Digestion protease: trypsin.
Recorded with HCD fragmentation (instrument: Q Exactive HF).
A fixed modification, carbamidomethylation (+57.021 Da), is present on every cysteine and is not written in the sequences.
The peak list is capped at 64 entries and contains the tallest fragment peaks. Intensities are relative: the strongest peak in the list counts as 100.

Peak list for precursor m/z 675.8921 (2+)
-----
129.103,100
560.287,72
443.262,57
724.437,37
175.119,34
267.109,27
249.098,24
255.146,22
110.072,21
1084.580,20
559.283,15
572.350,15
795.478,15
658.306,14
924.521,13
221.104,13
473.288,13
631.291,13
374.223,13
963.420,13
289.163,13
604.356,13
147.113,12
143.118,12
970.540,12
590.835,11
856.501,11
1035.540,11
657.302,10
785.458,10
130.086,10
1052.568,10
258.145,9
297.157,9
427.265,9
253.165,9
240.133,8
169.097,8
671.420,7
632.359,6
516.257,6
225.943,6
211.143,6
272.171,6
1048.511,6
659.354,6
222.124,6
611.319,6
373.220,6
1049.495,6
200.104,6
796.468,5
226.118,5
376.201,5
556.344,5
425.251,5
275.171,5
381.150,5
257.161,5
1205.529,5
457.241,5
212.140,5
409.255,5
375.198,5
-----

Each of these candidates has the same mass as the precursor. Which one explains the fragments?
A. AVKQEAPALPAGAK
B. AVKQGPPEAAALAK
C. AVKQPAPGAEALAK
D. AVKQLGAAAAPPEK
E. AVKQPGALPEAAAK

Choice A (AVKQEAPALPAGAK).

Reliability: 0.99
Peak identities: 129.103 is y1-H2O+ | 443.262 is y5+ | 724.437 is y8+ | 795.478 is y9+ | 924.521 is y10+ | 147.113 is y1+ | 143.118 is a2+ | 590.835 is y12++ | 1035.540 is y11-NH3+ | 130.086 is y1-NH3+ | 1052.568 is y11+ | 258.145 is y3-NH3+ | 297.157 is internal PAGA | 427.265 is b4+ | 240.133 is internal APA | 200.104 is internal AGA | 226.118 is internal PAG | 556.344 is y6+ | 275.171 is y3+ | 257.161 is y3-H2O+ | 457.241 is internal KQEA | 409.255 is b4-H2O+